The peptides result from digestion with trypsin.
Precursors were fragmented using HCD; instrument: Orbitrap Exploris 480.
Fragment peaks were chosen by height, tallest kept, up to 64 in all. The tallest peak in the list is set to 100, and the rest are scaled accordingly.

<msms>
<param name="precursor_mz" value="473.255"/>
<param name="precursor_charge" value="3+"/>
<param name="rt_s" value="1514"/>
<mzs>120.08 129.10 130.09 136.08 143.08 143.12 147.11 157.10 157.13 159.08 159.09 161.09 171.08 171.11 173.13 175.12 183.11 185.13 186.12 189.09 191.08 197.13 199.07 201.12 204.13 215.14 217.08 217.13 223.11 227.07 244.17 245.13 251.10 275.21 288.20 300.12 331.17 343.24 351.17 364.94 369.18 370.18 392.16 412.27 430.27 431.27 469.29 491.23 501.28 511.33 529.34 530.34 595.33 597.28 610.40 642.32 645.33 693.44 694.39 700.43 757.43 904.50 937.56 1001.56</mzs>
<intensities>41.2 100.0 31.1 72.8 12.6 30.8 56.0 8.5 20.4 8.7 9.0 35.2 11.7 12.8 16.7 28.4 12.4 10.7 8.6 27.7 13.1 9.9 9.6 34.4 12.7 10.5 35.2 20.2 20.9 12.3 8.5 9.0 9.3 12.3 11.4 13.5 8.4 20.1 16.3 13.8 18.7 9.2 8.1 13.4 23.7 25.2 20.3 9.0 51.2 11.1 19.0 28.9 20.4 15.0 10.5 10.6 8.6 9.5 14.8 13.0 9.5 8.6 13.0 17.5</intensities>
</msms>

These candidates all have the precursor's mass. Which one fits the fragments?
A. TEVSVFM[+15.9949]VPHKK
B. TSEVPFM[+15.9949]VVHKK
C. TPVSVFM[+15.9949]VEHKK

Which one? B, TSEVPFM[+15.9949]VVHKK. b and y ions with a match: 5 for A, 10 for B and 3 for C.

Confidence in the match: 0.99
Matched peaks: immonium F = 120.08; y1-H2O = 129.10; y1-NH3 = 130.09; y1 = 147.11; a2 = 161.09; b2-H2O = 171.08; b2 = 189.09; y2 = 275.21; b3-H2O = 300.12; PFM[+15.9949] internal = 392.16; y3 = 412.27; y8-CH4SO^2 = 469.29; VPFM[+15.9949] internal = 491.23; y8^2 = 501.28; y4 = 511.33; y5 = 610.40; y6-CH4SO = 693.44; y6 = 757.43; y7 = 904.50; y8-CH4SO = 937.56; y8 = 1001.56